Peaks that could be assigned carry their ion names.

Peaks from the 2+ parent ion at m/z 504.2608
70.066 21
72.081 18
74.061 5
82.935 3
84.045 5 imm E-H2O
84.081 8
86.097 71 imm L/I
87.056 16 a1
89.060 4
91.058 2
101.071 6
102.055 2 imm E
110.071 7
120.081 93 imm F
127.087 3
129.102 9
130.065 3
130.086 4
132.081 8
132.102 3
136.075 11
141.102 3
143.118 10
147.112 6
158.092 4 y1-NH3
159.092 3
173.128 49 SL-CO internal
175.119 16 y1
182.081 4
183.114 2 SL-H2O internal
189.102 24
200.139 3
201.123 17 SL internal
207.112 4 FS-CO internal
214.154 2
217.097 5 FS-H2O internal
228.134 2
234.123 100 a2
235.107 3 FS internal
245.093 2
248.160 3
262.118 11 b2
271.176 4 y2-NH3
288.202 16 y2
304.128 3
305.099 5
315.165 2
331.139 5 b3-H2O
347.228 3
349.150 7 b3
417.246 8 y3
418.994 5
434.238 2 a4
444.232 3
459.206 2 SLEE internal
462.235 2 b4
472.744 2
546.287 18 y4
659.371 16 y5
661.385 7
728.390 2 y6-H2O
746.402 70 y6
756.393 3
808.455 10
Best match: [Carbamidomethyl]-GFSLEELR [0.65]
Observed mass: 1006.507 Da

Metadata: Recorded for this sample: genotype: wild type; material: liver. Protease: trypsin. Note that fragmentation was by HCD.